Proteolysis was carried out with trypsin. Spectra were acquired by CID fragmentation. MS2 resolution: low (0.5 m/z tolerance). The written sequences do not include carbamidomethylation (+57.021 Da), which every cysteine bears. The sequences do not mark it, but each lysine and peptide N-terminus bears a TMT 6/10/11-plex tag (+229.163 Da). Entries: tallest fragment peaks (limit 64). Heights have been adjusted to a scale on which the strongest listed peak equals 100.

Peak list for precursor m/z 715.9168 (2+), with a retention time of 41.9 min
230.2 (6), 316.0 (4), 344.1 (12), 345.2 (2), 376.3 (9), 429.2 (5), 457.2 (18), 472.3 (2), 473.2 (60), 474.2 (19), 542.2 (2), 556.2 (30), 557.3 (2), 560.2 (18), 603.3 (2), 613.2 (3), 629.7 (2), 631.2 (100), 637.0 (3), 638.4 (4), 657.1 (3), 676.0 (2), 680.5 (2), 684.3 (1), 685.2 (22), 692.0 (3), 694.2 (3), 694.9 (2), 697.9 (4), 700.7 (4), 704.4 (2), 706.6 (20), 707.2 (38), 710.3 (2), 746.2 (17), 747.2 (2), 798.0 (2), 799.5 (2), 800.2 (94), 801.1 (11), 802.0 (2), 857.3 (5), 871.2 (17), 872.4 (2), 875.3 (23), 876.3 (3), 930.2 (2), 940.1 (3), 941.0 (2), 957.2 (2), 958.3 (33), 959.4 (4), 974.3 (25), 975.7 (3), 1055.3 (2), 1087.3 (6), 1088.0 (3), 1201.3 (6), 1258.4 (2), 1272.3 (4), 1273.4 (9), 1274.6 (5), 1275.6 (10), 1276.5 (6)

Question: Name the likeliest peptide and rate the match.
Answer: NLVEDASPK
ID confidence: high

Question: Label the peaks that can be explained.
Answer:
mz,ion
631.2,y4
800.2,b5
473.2,y2
958.3,b7
556.2,b3
974.3,y7
875.3,y6
685.2,b4
706.6,precursor-H2O²⁺
474.2,y2 M+1
457.2,b2
560.2,y3
746.2,y5
871.2,b6
344.1,b1
801.1,b5 M+1
376.3,y1
1087.3,y8
857.3,y6-H2O
959.4,b7 M+1
876.3,y6 M+1
613.2,y4-H2O
657.1,a4
557.3,b3 M+1
747.2,y5 M+1
1055.3,b8
872.4,b6 M+1

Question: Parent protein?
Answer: A-kinase anchor protein SPHKAP (Sphkap, Q6NSW3), residues 768 to 776.

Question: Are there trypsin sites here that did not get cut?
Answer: No missed sites.